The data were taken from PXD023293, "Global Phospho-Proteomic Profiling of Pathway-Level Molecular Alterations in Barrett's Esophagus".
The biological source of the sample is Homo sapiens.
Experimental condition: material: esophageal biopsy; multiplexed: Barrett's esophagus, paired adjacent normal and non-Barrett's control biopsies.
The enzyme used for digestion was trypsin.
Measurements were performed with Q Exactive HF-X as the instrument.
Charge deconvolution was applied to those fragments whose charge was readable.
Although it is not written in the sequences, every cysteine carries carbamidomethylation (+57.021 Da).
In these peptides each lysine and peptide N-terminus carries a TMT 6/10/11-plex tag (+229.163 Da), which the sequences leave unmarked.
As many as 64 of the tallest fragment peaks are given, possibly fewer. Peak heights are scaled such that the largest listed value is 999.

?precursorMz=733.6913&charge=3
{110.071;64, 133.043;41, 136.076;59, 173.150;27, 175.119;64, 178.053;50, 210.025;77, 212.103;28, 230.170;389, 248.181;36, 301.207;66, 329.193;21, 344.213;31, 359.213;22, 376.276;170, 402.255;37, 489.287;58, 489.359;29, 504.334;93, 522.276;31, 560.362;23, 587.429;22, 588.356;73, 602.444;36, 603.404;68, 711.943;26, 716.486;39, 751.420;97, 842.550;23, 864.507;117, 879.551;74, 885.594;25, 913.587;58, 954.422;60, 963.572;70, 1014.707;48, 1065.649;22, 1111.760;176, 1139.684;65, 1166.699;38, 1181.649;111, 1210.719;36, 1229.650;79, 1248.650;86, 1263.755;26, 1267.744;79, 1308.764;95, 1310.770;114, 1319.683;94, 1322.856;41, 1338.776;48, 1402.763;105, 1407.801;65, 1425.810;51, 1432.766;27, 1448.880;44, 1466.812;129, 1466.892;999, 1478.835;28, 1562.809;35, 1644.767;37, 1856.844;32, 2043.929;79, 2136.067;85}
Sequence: EYWMDPEGEM[+15.9949]KPGR
Confidence: 45%
Next best: EYWM[+15.9949]DPEGEMKPGR (45%)
From protein: Activated RNA polymerase II transcriptional coactivator p15 (SUB1, P53999)
What each peak is, taking the likeliest candidate: y1 at 175.12 | y3 at 329.19 | b1 at 359.21 | b2 at 522.28 | b5 at 954.42 | y9-CH4SO at 1181.65 | imm. Y at 136.08 | tag ion at 230.17